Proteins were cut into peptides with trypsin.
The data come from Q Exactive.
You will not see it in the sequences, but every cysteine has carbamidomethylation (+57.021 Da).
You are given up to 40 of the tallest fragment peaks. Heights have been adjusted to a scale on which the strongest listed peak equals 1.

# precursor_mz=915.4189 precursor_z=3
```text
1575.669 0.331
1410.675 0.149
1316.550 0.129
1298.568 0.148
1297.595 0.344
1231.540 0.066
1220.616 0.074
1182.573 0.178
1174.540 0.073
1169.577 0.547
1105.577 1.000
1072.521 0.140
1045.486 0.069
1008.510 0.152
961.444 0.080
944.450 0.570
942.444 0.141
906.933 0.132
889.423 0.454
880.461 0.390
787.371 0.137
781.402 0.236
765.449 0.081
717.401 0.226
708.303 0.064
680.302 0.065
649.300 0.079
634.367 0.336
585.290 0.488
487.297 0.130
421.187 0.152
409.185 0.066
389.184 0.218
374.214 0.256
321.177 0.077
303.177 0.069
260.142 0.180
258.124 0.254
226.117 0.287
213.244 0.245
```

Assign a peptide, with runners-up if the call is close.
MKEFGDHVTEGQTDPQYM(+15.99)FLAQR - 99%

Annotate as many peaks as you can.
internal PQ	226.117
b2	260.142
y2	303.177
y3	374.214
b3	389.184
internal GDHV	409.185
y4	487.297
y9++	585.290
y5	634.367
b12++	680.302
b6	708.303
y6-CH4SO	717.401
y6	781.402
y7-CH4SO	880.461
y8	1072.521
y9-CH4SO	1105.577
y9	1169.577
b11	1231.540
b14	1575.669

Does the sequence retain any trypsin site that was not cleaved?
1 left uncut: after K2.